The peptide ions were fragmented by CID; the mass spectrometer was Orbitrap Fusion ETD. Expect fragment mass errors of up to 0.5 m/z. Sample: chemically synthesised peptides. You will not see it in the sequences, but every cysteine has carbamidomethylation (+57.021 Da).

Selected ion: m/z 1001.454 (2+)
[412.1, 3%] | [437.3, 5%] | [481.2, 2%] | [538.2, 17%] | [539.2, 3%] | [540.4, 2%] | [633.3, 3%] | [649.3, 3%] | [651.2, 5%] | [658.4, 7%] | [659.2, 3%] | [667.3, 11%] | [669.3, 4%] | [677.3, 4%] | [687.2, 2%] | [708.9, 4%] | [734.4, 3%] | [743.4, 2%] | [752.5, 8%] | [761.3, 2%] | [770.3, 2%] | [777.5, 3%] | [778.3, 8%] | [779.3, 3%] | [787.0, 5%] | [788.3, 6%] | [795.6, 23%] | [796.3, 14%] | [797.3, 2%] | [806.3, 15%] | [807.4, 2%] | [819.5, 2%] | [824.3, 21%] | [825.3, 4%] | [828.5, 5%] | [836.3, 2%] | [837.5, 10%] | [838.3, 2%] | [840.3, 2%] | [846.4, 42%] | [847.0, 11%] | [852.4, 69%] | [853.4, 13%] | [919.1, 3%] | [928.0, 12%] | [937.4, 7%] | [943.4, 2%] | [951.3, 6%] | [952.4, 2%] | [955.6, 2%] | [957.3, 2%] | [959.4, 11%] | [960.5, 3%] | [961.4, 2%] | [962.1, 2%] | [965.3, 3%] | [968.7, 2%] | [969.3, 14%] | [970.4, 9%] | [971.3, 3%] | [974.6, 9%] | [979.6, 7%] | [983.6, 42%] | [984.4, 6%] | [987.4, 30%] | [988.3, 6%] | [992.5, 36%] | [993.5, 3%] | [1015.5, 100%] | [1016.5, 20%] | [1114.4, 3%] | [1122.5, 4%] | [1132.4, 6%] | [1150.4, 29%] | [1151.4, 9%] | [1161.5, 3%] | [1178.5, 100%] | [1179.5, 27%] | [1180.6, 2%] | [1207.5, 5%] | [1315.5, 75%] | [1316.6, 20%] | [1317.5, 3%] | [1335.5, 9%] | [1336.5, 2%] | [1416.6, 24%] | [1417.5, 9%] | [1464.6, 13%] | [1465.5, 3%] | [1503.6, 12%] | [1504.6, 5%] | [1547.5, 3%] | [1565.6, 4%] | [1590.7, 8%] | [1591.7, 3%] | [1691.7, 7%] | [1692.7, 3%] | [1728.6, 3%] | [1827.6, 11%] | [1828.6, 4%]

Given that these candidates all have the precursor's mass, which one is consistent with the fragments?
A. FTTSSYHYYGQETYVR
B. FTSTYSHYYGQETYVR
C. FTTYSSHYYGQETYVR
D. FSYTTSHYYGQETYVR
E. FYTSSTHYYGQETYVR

(E)
For the b and y ions, the match counts are 20 for A, 20 for B, 20 for C, 22 for D and 28 for E.

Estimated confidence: confident
Labelled peaks:
412.1 → b3
437.3 → y3
481.2 → b4-H2O
538.2 → y4
539.2 → y4 13C
658.4 → y10 2+
667.3 → y5
669.3 → b6-H2O
687.2 → b6
708.9 → y11 2+
752.5 → y12 2+
778.3 → y6-NH3
779.3 → y6-NH3 13C
796.3 → a7
806.3 → b7-H2O
807.4 → b7-H2O 13C
824.3 → b7
825.3 → b7 13C
837.5 → y14-H2O 2+
846.4 → y14 2+
852.4 → y7
853.4 → y7 13C
928.0 → y15 2+
959.4 → a8
969.3 → b8-H2O
970.4 → b8-H2O 13C
987.4 → b8
988.3 → b8 13C
992.5 → p-H2O 2+
1015.5 → y8
1016.5 → y8 13C
1132.4 → b9-H2O
1150.4 → b9
1151.4 → b9 13C
1161.5 → y9-NH3
1178.5 → y9
1179.5 → y9 13C
1207.5 → b10
1315.5 → y10
1316.6 → y10 13C
1335.5 → b11
1336.5 → b11 13C
1416.6 → y11
1417.5 → y11 13C
1464.6 → b12
1465.5 → b12 13C
1503.6 → y12
1504.6 → y12 13C
1547.5 → b13-H2O
1565.6 → b13
1590.7 → y13
1591.7 → y13 13C
1691.7 → y14
1692.7 → y14 13C
1728.6 → b14
1827.6 → b15
1828.6 → b15 13C